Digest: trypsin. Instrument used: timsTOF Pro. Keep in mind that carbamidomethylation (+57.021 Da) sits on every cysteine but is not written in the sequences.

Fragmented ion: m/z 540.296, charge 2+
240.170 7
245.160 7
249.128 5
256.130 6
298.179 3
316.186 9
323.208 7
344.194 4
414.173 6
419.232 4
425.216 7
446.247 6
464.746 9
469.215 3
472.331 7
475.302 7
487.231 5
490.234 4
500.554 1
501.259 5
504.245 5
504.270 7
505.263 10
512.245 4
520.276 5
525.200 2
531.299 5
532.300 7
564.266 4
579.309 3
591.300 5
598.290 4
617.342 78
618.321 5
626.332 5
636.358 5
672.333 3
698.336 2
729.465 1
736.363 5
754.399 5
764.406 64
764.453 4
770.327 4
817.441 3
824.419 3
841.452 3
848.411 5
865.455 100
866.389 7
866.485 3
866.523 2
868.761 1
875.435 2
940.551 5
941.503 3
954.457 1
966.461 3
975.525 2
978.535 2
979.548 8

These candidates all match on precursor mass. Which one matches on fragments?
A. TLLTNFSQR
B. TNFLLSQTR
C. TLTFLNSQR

TLTFLNSQR, candidate C.

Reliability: 99%
Fragment annotation:
298.179	b3-H2O
316.186	b3
487.231	y4-NH3
504.245	y4
531.299	parent-H2O++
617.342	y5
764.406	y6
848.411	y7-NH3
865.455	y7
978.535	y8